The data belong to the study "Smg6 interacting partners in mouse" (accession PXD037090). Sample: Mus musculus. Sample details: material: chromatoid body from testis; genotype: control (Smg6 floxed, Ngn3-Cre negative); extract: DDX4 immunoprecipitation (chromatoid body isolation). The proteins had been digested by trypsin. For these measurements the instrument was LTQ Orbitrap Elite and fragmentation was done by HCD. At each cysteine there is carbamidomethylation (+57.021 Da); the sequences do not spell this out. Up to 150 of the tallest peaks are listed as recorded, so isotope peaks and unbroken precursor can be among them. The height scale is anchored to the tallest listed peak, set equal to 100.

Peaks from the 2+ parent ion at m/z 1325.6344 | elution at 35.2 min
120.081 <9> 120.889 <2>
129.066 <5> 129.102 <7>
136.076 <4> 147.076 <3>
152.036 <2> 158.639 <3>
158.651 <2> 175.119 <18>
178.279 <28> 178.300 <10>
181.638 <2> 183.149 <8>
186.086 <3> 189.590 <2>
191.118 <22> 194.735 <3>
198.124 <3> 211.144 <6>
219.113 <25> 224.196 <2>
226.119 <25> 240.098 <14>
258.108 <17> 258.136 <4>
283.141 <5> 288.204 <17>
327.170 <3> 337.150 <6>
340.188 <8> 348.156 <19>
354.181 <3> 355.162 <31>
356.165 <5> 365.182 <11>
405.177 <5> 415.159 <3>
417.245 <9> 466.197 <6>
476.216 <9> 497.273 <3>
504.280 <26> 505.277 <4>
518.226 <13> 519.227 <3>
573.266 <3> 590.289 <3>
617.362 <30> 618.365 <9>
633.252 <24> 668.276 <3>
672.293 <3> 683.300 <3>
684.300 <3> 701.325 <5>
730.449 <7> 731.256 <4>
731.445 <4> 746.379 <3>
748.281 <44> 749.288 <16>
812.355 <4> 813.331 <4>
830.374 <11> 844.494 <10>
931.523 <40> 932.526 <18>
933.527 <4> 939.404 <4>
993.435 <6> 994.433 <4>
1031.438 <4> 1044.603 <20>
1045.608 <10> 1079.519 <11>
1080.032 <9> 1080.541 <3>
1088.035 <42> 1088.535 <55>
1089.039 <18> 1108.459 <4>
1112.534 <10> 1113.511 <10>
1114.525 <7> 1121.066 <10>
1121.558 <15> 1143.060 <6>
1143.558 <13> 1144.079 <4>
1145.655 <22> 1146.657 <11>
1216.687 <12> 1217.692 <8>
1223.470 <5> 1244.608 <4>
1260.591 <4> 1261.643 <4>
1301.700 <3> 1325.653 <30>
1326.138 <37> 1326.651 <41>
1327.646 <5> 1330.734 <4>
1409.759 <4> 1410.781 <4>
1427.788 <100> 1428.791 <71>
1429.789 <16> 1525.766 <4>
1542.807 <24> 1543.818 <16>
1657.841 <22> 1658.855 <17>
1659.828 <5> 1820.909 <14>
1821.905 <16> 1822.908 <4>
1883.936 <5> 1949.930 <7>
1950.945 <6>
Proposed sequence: AFEQPQEYDDPNATISNILSELR
Confidence: confident
Other candidates: none close
Chemical formula: C115H176N30O42 | Calculated monoisotopic mass: 2649.2558 Da | Error: -0.6 ppm | Backbone bonds with an ion: 21 of 22 | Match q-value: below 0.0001 | From protein: Intraflagellar transport protein 57 homolog (Ift57, Q8BXG3) | Position in protein: 101-123 | Taxon: Mus musculus
Fragment assignments:
mz,ion
120.081,F immonium
136.076,Y immonium
175.119,y1
186.086,internal-NA
191.118,a2
198.124,internal-QP-CO
219.113,b2
226.119,internal-QP
240.098,internal-EQ-H2O
258.108,internal-EQ
283.141,internal-PNA
288.204,y2
337.150,internal-EQP-H2O
348.156,b3
354.181,internal-QPQ
355.162,internal-EQP
356.165,internal-EQP M+1
405.177,internal-FEQ
417.245,y3
476.216,b4
497.273,internal-PNATI
504.280,y4
518.226,internal-PQEY
519.227,internal-PQEY M+1
573.266,b5
617.362,y5
618.365,y5 M+1
633.252,internal-PQEYD
701.325,b6
730.449,y6
748.281,internal-PQEYDD
749.288,internal-PQEYDD M+1
812.355,b7-H2O
830.374,b7
844.494,y7
931.523,y8
932.526,y8 M+1
933.527,y8 M+2
993.435,b8
994.433,b8 M+1
1044.603,y9
1045.608,y9 M+1
1079.519,y19-NH3 2+
1088.035,y19 2+
1088.535,y19 2+ M+1
1089.039,y19 2+ M+2
1108.459,b9
1143.060,y20-H2O 2+
1143.558,y20-NH3 2+
1145.655,y10
1146.657,y10 M+1
1216.687,y11
1217.692,y11 M+1
1330.734,y12
1427.788,y13
1428.791,y13 M+1
1429.789,y13 M+2
1542.807,y14
1543.818,y14 M+1
1657.841,y15
1658.855,y15 M+1
1820.909,y16
1821.905,y16 M+1
1822.908,y16 M+2
1949.930,y17
1950.945,y17 M+1